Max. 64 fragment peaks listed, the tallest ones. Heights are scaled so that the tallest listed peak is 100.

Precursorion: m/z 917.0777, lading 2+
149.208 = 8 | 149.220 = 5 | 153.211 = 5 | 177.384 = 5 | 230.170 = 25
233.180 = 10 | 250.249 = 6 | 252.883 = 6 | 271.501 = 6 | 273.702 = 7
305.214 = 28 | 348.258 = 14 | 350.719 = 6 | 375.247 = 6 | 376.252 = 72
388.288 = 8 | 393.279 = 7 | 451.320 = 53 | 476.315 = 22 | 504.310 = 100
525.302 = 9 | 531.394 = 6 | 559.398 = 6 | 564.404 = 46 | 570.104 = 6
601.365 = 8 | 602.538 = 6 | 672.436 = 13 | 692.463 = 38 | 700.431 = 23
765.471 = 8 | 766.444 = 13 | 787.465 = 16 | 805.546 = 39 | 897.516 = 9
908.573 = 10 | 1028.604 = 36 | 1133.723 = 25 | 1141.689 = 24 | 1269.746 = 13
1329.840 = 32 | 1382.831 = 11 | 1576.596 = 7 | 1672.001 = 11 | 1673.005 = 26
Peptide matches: {"(tmtpro)-AQPVSQILQLK(tmtpro)": "confident"}
Modified residues: a TMTpro tag on the N-terminus and a TMTpro tag on K11
Bonds covered: 9 of 10
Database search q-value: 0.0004
Organism: Mus musculus
Neutral mass: 1832.141 Da
Residues the ladder does not order: Q6-I7
Ions assigned: tag ion at 305.214, a1 at 348.258, b1 at 376.252, y1 at 451.320, a2 at 476.315, b2 at 504.310, int(PVSQI) at 525.302, y2 at 564.404, b3 at 601.365, a4 at 672.436, y3 at 692.463, b4 at 700.431, b5 at 787.465, y4 at 805.546, b6-H2O at 897.516, b7 at 1028.604, y7 at 1133.723, b8 at 1141.689, b9 at 1269.746, y9 at 1329.840, b10 at 1382.831

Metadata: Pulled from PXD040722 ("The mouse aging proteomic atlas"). In terms of species, the sample is from Mus musculus. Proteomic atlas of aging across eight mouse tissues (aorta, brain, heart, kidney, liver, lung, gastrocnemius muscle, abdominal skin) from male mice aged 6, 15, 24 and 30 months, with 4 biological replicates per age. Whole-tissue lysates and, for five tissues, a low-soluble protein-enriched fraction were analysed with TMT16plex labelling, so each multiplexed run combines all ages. Digestion of the proteins employed trypsin. Spectra from Orbitrap Fusion Lumos.